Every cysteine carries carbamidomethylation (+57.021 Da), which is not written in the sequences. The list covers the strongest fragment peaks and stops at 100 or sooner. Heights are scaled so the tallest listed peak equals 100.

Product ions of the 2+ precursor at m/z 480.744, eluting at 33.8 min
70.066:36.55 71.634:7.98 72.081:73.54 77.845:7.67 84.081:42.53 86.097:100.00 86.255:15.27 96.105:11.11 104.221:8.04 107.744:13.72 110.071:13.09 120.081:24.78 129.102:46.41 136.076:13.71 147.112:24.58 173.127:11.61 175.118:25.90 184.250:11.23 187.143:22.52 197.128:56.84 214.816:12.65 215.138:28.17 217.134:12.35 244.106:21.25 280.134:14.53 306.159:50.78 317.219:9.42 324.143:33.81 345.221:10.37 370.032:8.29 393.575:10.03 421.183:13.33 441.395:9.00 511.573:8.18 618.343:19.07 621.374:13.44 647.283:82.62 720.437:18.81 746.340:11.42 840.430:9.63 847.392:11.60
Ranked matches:
- LTVPEDMR 99%
Calculated monoisotopic mass: 959.4746 Da; Share of listed intensity explained: 56%; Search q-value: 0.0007
What each peak is: 86.097 -> imm L/I, 647.283 -> y_5+, 72.081 -> imm V, 197.128 -> b_2-H2O+, 306.159 -> y_2+, 70.066 -> imm P, 324.143 -> y_5++, 215.138 -> b_2+, 175.118 -> y_1+, 187.143 -> a_2+, 421.183 -> y_3+, 847.392 -> y_7+, 746.340 -> y_6+

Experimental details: The origin of the sample is Aspergillus brasiliensis CBS 101740. Experimental condition: strain: CBS 101740; material: conidia; treatment: pulsed light; dose: 1.24 J/cm2. Protein digestion was performed with trypsin. Analysis was carried out on Q Exactive HF.